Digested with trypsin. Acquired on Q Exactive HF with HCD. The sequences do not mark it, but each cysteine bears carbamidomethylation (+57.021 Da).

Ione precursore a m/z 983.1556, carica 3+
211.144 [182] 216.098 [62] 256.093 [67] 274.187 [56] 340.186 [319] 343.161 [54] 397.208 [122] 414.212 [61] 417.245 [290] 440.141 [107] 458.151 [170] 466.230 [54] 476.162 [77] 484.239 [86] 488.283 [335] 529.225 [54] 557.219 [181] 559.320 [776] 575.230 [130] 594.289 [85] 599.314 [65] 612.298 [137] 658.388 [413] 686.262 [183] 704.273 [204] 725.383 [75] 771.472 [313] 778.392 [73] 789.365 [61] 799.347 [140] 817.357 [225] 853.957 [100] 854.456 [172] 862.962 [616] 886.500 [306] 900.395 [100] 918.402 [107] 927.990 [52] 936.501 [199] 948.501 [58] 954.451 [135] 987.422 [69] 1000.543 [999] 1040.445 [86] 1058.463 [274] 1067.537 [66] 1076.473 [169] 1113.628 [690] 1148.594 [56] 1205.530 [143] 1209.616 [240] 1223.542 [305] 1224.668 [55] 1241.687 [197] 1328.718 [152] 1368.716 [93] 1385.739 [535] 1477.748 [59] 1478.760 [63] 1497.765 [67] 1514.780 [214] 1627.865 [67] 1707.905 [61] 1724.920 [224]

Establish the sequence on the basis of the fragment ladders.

A precursor at m/z 983.1556 with charge 3+ means a neutral mass of 2946.445 Da.

y-ion ladder, read starting at the C-terminus, from H2O plus a proton (19.018):
y? 417.245: +398.227 = a stretch of undetermined residues
y? 488.283: +71.038 = A
y? 559.320: +71.037 = A
y? 658.388: +99.068 = V
y? 771.472: +113.084 = L/I
y? 886.500: +115.028 = D
y? 1000.543: +114.043 = N
y? 1113.628: +113.085 = L/I
y? 1241.687: +128.059 = Q
y? 1328.718: +87.031 = S
y? 1385.739: +57.021 = G
y? 1514.780: +129.041 = E
y? 1627.865: +113.085 = L/I
y? 1724.920: +97.055 = P
From the final y ion to the whole peptide (MH+): 1222.53 = a stretch of undetermined residues

Beginning at a proton (1.007), read the b ions from the N-terminus:
b? 476.162: +475.155 = a stretch of undetermined residues
b? 575.230: +99.068 = V
b? 704.273: +129.043 = E
b? 817.357: +113.084 = L/I
b? 918.402: +101.045 = T
b? 1076.473: +158.071 = possibly A + S, or G + T (order not shown)
b? 1223.542: +147.069 = F

These steps get as far as (475.155 Da)VELT(158.071 Da)FPLEGSQLNDLVAA(398.227 Da), leaving the gaps open. Each L may be isoleucine.

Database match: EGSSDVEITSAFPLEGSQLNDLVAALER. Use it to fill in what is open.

475.155 = EGSSD (calculated 475.155)
158.071 = SA (calculated 158.069)
398.227 = LER (calculated 398.228)
The whole peptide comes to 2946.446 Da, against 2946.445 measured.

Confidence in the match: 99%
Peak identities: 1000.543 y9, 559.320 y5, 1113.628 y10, 862.962 y16²⁺, 1385.739 y13, 658.388 y6, 488.283 y4, 340.186 int(PLE), 771.472 y7, 886.500 y8, 1223.542 b12, 417.245 y3, 1058.463 b11-H2O, 817.357 b8, 1724.920 y16, 1514.780 y14, 704.273 b7, 936.501 y17²⁺, 1241.687 y11, 686.262 b7-H2O, 211.144 int(PL), 557.219 b6-H2O, 854.456 y16-NH3²⁺, 458.151 b5-H2O, 1076.473 b11, 1328.718 y12, 1205.530 b12-H2O, 799.347 b8-H2O, 612.298 int(PLEGSQ), 575.230 b6, 397.208 int(PLEG), 918.402 b9, 853.957 y16-H2O²⁺, 900.395 b9-H2O, 1368.716 y13-NH3, 484.239 int(PLEGS), 476.162 b5, 987.422 b10-H2O, 1627.865 y15, 1497.765 y14-NH3, 256.093 b3-H2O, 216.098 int(SQ), 789.365 a8, 1707.905 y16-NH3, 1224.668 y11-NH3, 343.161 int(LND), 927.990 y17-NH3²⁺